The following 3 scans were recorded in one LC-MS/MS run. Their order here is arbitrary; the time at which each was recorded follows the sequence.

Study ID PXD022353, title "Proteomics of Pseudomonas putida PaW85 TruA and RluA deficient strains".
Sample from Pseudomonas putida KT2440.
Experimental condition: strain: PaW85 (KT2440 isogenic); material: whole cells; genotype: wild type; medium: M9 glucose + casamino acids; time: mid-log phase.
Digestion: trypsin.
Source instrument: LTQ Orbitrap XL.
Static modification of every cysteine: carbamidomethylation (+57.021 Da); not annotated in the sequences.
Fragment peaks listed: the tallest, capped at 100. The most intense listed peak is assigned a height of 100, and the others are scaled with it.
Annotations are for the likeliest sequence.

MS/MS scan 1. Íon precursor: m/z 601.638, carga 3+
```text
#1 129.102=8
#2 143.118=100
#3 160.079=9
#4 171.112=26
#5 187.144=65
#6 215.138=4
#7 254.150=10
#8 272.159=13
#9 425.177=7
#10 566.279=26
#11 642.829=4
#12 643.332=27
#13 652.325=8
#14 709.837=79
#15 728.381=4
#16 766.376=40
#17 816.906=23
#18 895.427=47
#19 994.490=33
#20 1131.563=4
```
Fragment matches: {"766.376": "y6", "895.427": "y7 +E", "994.490": "y8 +V", "1131.563": "y9 +H", "566.279": "y9²⁺", "652.325": "y11²⁺ +TA", "709.837": "y12²⁺ +N[Deamidated]", "816.906": "y14²⁺ +TI", "171.112": "b2 +GI", "272.159": "b3 +T", "254.150": "b3-H2O", "143.118": "a2", "187.144": "internal IT-CO", "215.138": "internal IT", "425.177": "internal N[Deamidated]TAH"}
Peptide: GITIN[Deamidated]TAHVEYNSNIR, 98%
tR = 117.6 min

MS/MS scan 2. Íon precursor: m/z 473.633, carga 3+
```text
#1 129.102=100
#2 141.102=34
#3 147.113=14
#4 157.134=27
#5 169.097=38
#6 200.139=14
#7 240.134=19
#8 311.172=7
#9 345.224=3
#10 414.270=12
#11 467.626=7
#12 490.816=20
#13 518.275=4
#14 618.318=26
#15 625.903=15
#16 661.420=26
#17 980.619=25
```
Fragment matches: {"147.113": "y1 +K", "414.270": "y4 +PAV", "980.619": "y10", "490.816": "y10²⁺", "625.903": "y13²⁺ +AAK", "661.420": "y14²⁺ +A", "169.097": "b2 +PA", "240.134": "b3 +A", "311.172": "b4 +A", "129.102": "y1-H2O", "141.102": "a2", "467.626": "prec-H2O³⁺", "200.139": "internal AK"}
Peptide: PAAAKPAAAKKPAVK, 99%
tR = 25.6 min

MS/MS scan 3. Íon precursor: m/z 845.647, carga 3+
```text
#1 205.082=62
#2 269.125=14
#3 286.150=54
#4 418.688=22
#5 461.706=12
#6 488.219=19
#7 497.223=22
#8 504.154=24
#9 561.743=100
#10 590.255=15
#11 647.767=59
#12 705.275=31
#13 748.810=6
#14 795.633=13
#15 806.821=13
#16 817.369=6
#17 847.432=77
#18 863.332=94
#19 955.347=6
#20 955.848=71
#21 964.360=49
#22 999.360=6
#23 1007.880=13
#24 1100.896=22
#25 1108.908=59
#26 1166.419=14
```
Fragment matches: {"205.082": "y2 +AD", "286.150": "b2 +ER", "461.706": "b8²⁺", "497.223": "b9²⁺ +A", "561.743": "b10²⁺ +E", "590.255": "b11²⁺ +G", "647.767": "b12²⁺ +D", "705.275": "b13²⁺ +D", "863.332": "b16²⁺ +SND", "964.360": "b18²⁺ +SD", "1007.880": "b19²⁺ +S", "1108.908": "b21²⁺ +SD", "504.154": "y5-NH3", "269.125": "b2-NH3", "817.369": "b7-H2O", "488.219": "b9-H2O²⁺", "955.347": "b18-H2O²⁺", "955.848": "b18-NH3²⁺", "999.360": "b19-NH3²⁺"}
Peptide: ERPEHADSAEGDDSNDSDSSDNAD, 99%
tR = 28.2 min